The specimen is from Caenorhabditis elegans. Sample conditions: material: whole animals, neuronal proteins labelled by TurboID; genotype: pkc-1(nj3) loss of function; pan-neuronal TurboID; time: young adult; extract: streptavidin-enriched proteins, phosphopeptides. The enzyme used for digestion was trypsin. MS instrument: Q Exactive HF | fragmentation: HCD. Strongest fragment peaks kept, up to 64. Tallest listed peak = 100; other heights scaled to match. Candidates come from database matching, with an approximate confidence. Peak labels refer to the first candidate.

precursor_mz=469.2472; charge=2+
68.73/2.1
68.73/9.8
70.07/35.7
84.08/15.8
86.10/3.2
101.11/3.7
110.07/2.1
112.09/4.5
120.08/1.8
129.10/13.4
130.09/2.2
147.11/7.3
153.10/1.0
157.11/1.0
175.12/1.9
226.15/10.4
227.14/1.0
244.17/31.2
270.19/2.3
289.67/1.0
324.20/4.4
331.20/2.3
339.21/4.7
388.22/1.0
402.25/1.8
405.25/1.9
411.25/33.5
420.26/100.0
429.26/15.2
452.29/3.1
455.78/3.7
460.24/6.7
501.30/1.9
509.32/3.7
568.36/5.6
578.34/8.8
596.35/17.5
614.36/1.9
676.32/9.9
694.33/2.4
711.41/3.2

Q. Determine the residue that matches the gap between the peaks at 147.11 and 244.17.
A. The gap equals 97.06 and corresponds to proline (P), which has a residue mass of 97.05.

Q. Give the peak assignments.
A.
70.07,immonium P
84.08,immonium K-NH3
86.10,immonium L/I
101.11,immonium K
112.09,immonium R-NH3
129.10,y1-H2O+
130.09,y1-NH3+
147.11,y1+
226.15,y2-H2O+
227.14,y2-NH3+
244.17,y2+
270.19,b2+
331.20,y3+
339.21,b3-H3PO4+
388.22,y4+
420.26,precursor-H3PO4++
452.29,b4-H3PO4+
460.24,precursor-H2O++
501.30,y5+
509.32,b5-H3PO4+
596.35,b6-H3PO4+
676.32,b6-H2O+
694.33,b6+

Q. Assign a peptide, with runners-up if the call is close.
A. RIS[Phospho]LGSPK
How sure: 0.99
Competing matches: nothing close

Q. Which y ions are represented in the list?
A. y1, y2, y3, y4 and y5.

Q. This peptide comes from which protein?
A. Enoyl reductase (ER) domain-containing protein (CELE_ZK829.7, Q23624), residues 7 to 14.

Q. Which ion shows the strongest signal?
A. The ion precursor-H3PO4++ gives the peak at m/z 420.26; it corresponds to the whole peptide after loss of phosphoric acid.